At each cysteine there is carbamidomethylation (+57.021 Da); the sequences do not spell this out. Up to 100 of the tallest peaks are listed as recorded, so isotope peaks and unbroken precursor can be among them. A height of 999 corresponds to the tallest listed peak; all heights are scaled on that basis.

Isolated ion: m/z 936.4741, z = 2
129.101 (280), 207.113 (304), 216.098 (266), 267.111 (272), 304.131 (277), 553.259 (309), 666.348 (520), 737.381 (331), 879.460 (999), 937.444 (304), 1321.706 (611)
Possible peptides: {"SFSASASEILAAAIQDYK": "probable"}
Modifications: none; Precursor mass error: +1.3 ppm; Matched intensity: 81%; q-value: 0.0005; Neutral mass: 1870.934 Da; Cleavage: one end was not made by the enzyme
Fragment matches: 129.10: y1-H2O; 207.11: a2; 304.13: b3-H2O; 553.26: y4; 666.35: y5; 737.38: y6; 879.46: y8; 1321.71: y12

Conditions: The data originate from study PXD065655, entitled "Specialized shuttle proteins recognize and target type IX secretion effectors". Source organism: Flavobacterium johnsoniae. Sample conditions: strain: CJ1827 (streptomycin-resistant derivative of ATCC 17061); material: cell lysate; medium: Casitone Yeast Extract (CYE); extract: anti-GFP co-immunoprecipitation after DSSO cross-linking. The protein sample was treated with trypsin for digestion. Instrument | Q Exactive Plus. Peaks come from MaxQuant's processed lists, in which most multiply charged fragments are given as 1+.